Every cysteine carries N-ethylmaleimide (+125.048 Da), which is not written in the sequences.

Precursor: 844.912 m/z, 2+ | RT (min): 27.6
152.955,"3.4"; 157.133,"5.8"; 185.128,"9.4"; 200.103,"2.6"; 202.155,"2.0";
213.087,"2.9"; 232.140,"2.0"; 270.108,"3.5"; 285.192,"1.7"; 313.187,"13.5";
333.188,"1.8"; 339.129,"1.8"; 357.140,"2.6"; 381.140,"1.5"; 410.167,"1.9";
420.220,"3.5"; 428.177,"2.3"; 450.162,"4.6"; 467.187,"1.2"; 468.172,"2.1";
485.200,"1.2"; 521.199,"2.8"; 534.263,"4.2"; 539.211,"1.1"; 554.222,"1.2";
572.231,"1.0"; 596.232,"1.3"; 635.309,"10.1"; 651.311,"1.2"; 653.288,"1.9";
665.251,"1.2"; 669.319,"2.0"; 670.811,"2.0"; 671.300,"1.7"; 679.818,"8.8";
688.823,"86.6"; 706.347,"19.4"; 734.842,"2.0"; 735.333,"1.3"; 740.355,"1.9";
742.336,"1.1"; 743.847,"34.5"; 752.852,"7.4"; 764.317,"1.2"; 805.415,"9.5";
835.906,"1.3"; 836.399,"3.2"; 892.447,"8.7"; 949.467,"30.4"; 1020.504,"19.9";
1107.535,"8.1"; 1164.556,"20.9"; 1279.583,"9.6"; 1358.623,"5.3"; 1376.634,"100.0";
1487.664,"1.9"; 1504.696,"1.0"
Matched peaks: y2 +GR 232.14, y3 +T 333.19, y4 +S 420.22, y5 +N 534.26, y6 +T 635.31, y7 +A 706.35, y8 +V 805.42, y9 +S 892.45, y10 +G 949.47, y11 +A 1020.50, y12 +S 1107.54, y13 +G 1164.56, y14 +D 1279.58, y15 +P 1376.63, y15^2 688.82, y16 +Q 1504.70, y16^2 752.85, b2 +LA 185.13, b3 +Q 313.19, b7 669.32, b8 +A 740.36, y15-H2O 1358.62, y15-H2O^2 679.82, y16-NH3 1487.66, y16-H2O^2 743.85, b7-H2O 651.31, a2 157.13, a3 285.19, precursor-H2O^2 835.91, precursor-NH3^2 836.40, internal AQ 200.10, internal PD 213.09, internal PDG 270.11, internal PDGS 357.14, internal PDGSA 428.18, internal PDGSAG 485.20
Plausible peptides:
#1 LAQPDGSAGSVATNSTGR	0.99
PTMs: none | Elemental formula: C67H113N23O28 | Calculated monoisotopic mass: 1687.8125 Da | Bond coverage: 15 of 17 | Measured neutral mass: 1687.809 Da | Order taken from the database: L1-A2, G17-R18

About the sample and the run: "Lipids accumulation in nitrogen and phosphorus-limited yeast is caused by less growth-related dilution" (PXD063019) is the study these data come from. The study's record names Yarrowia lipolytica and Rhodotorula toruloides. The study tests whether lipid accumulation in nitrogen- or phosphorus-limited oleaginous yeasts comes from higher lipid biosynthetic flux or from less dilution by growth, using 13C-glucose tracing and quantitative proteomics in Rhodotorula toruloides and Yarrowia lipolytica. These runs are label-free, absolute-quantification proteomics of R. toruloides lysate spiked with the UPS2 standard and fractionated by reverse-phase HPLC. Recorded for this sample: strain: IFO0880; material: cells; method: label-free data-dependent acquisition, Orbitrap Fusion Lumos. Proteins were subjected to digestion with trypsin. Fragmentation used: HCD.